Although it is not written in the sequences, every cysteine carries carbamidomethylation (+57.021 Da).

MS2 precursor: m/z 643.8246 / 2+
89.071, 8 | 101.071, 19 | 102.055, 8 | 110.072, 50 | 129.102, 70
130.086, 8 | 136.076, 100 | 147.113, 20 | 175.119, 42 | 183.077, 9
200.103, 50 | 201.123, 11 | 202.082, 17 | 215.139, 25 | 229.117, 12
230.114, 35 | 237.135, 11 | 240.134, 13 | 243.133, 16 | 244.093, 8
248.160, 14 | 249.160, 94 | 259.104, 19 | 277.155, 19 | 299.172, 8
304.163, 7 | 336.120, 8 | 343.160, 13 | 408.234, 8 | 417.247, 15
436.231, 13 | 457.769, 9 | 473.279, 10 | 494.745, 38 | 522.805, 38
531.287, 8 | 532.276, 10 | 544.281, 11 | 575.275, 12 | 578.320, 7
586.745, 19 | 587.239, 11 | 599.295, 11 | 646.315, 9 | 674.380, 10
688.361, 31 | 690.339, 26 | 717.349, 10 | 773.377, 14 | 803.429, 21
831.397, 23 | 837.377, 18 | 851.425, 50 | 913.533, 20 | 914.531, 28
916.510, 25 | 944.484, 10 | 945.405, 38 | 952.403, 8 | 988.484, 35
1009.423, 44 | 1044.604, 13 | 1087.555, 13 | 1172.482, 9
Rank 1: AQVHYLEEAAR (90%)
PTMs: none; Formula: C56H87N17O18; Precursor error: -5.3 ppm; Bonds covered: 6 of 10; Observed mass: 1285.635 Da; Order not shown by the fragments: A1-Q2, E7-A10
Peak assignments: 101.07 -> immonium Q | 102.06 -> immonium E | 110.07 -> immonium H | 136.08 -> immonium Y | 175.12 -> y1+ | 183.08 -> b2-NH3+ | 200.10 -> b2+ | 299.17 -> b3+ | 408.23 -> a4+ | 436.23 -> b4+ | 494.75 -> y8++ | 544.28 -> y9++ | 575.28 -> y5+ | 599.30 -> b5+ | 688.36 -> y6+ | 851.43 -> y7+ | 988.48 -> y8+ | 1087.56 -> y9+
Probable co-eluting peptide: IYGDM(ox)GTDIER, 2+, precursor 643.29. Ions: 277.16 -> b2+ | 304.16 -> y2+ | 417.25 -> y3+ | 532.28 -> y4+ | 690.34 -> y6+ | 837.38 -> y7+ | 952.40 -> y8+ | 1009.42 -> y9+ | 1172.48 -> y10+

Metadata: Source organism: Giardia duodenalis assemblage B. Experimental condition: strain: WBC6; material: trophozoites; genotype: wild type (untransfected); medium: modified TYI-S-33. Protease used: trypsin. The spectra come from Q Exactive HF, and fragmentation was by HCD.